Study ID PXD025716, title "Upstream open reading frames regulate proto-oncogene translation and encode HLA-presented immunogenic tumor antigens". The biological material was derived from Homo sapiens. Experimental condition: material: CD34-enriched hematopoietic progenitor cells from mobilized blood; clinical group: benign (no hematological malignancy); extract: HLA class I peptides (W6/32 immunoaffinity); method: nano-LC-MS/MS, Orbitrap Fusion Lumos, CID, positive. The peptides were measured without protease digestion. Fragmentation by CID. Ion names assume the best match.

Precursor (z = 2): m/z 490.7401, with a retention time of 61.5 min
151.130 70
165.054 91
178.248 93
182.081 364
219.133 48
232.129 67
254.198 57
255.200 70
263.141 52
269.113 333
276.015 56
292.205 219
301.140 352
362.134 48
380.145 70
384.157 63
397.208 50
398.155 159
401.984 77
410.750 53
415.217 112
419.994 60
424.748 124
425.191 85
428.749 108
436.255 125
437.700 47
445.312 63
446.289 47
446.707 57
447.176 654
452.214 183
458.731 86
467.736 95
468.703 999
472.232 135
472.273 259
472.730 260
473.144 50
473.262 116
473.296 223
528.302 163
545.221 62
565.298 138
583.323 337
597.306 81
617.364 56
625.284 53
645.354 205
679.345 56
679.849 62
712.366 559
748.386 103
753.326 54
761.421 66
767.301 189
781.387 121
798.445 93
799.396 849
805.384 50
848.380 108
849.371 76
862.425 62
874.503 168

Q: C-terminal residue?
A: Tyrosine (Y)

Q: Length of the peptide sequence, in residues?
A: 9 amino acid residues.

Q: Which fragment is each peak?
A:
m/z 182.081: y1
m/z 269.113: y2
m/z 398.155: y3
m/z 545.221: y4
m/z 436.255: b5
m/z 583.323: b6
m/z 712.366: b7
m/z 799.396: b8
m/z 380.145: y3-H2O
m/z 849.371: y8-H2O
m/z 781.387: b8-H2O

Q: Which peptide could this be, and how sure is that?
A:
#1 LPGPAFESY [secure, 98%]

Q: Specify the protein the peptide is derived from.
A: Kelch domain-containing protein 2 (KLHDC2, Q9Y2U9), residues 13 to 21.

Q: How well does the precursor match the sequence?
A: By calculation the m/z is 490.7398, which means an error of +0.6 ppm.